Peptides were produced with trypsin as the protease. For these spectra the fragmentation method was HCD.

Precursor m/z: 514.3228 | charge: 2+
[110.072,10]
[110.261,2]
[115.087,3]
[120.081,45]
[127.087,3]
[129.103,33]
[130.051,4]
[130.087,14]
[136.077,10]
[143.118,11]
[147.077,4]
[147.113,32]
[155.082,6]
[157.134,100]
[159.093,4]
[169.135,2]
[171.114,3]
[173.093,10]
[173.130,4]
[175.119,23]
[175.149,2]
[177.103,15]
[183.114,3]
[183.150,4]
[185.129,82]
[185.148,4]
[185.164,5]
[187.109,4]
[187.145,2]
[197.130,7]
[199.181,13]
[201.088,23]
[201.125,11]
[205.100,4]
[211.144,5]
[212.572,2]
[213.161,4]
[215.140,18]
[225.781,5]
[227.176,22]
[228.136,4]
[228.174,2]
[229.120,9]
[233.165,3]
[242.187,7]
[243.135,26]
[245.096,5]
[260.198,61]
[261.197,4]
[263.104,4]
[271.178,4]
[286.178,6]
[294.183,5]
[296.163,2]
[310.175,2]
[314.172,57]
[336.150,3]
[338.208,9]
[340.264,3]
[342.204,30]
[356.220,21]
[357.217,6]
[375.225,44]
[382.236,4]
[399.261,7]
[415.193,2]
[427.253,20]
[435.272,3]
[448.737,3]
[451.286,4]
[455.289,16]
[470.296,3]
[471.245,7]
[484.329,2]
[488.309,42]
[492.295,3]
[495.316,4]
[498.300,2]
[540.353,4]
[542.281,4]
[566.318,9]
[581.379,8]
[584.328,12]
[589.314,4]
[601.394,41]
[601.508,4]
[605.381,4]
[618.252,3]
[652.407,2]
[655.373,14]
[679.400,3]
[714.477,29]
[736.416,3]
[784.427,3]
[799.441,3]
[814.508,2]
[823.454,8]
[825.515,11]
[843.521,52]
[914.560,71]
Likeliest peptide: IAELLLDLK
Posterior probability: 0.99
Molecular formula: C48H86N10O14 | Monoisotopic mass: 1026.6325 Da | Explained intensity: 72% | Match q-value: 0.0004 | Neutral mass: 1026.631 Da | Stretches of unproven order: none
Peaks accounted for: y1-H2O (129.103), y1-NH3 (130.087), y1 (147.113), a2 (157.134), AE-CO internal (173.093), b2 (185.129), LL-CO internal (199.181), AE internal (201.088), LD-CO internal (201.125), EL-CO internal (215.140), LL internal (227.176), LD internal (229.120), y2-H2O (242.187), EL internal (243.135), y2 (260.198), a3 (286.178), b3-H2O (296.163), b3 (314.172), ELL-H2O internal (338.208), LLD internal (342.204), ELL internal (356.220), y3-H2O (357.217), y3 (375.225), a4 (399.261), b4 (427.253), LLLD internal (455.289), y4-H2O (470.296), y4 (488.309), y5 (601.394), y6 (714.477), y7-H2O (825.515), y7 (843.521), y8 (914.560)